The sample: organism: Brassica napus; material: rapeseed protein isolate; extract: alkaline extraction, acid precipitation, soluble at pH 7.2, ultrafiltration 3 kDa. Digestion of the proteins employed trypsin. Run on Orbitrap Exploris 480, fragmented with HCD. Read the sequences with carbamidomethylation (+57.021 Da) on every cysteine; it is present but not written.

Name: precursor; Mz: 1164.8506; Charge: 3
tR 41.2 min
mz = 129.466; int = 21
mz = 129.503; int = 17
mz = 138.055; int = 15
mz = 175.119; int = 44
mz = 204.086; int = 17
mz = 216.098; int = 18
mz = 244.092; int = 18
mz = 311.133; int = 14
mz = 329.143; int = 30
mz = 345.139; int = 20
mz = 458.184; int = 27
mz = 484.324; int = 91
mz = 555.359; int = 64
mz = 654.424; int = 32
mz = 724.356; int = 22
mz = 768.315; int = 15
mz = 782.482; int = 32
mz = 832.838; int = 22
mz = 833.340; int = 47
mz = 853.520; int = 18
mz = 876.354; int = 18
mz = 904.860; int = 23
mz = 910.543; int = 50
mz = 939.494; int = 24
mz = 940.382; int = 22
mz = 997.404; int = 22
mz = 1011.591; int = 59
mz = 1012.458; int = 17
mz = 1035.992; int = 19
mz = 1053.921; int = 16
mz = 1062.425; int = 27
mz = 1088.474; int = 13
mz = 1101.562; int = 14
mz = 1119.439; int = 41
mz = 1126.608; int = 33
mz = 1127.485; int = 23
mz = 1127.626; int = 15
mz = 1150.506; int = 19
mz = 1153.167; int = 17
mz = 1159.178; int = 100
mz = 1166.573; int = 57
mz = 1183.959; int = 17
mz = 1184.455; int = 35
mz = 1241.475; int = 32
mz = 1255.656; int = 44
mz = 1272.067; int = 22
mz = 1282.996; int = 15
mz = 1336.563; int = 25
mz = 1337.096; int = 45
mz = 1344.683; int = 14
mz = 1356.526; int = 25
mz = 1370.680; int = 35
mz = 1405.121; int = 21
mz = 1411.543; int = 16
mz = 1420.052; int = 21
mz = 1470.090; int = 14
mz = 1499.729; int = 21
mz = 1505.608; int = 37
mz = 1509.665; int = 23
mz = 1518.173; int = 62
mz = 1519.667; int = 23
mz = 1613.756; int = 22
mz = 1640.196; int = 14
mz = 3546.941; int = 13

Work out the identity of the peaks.
y1 175.119, internal TN 216.098, internal NE 244.092, b3-H2O 311.133, b3 329.143, internal TNE 345.139, b4 458.184, y4 484.324, y5 555.359, y6 654.424, b13²⁺ 768.315, y7 782.482, b14²⁺ 832.838, y8 853.520, b15²⁺ 876.354, b16²⁺ 904.860, y9 910.543, b17²⁺ 940.382, b18²⁺ 997.404, y10 1011.591, b20²⁺ 1119.439, y11 1126.608, precursor-NH3³⁺ 1159.178, b21²⁺ 1183.959, b21²⁺ isotope 1184.455, b22²⁺ 1241.475, y12 1255.656, y24²⁺ 1272.067, b23-H2O²⁺ 1282.996, y13 1370.680, y26²⁺ 1405.121, b26-NH3²⁺ 1411.543, b26²⁺ 1420.052, y14 1499.729, y28-NH3²⁺ 1509.665, y28²⁺ 1518.173, y15 1613.756

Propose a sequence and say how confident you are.
[Acetyl]-ATNEPEHENRDAEESGANEDEDTGAQVAPIVR (very high)

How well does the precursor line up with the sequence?
Calculation gives m/z 1164.8509, hence an error of -0.3 ppm.

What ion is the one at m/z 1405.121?
Peak m/z 1405.121 -> y26²⁺: the last 26 residues (HENRDAEESGANEDEDTGAQVAPIVR), charge 2+.

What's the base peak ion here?
m/z 1159.178, ion precursor-NH3³⁺, the whole peptide after loss of ammonia.